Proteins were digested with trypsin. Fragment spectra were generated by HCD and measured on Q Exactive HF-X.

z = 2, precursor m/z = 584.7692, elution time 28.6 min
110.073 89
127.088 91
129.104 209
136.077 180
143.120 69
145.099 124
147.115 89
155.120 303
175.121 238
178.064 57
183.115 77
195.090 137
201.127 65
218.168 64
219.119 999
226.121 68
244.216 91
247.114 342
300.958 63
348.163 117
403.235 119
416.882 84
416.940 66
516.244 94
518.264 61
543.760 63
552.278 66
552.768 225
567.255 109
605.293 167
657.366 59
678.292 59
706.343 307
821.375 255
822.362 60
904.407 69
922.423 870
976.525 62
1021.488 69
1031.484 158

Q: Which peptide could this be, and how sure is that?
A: M(ox)VTDTSDIDR
ID confidence: 0.99

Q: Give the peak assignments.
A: 175.121 y1, 183.115 b2-CH4SO, 201.127 internal VT, 219.119 a2, 247.114 b2, 348.163 b3, 403.235 y3, 518.264 y4, 552.768 p-CH4SO²⁺, 605.293 y5, 706.343 y6, 821.375 y7, 904.407 y8-H2O, 922.423 y8, 1021.488 y9

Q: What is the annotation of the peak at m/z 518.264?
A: The peak at m/z 518.264 comes from y4, that is, the last 4 residues (DIDR), charge 1+.

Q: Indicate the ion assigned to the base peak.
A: Peak at m/z 219.119, assigned a2: the first 2 residues (MV), charge 1+, minus CO.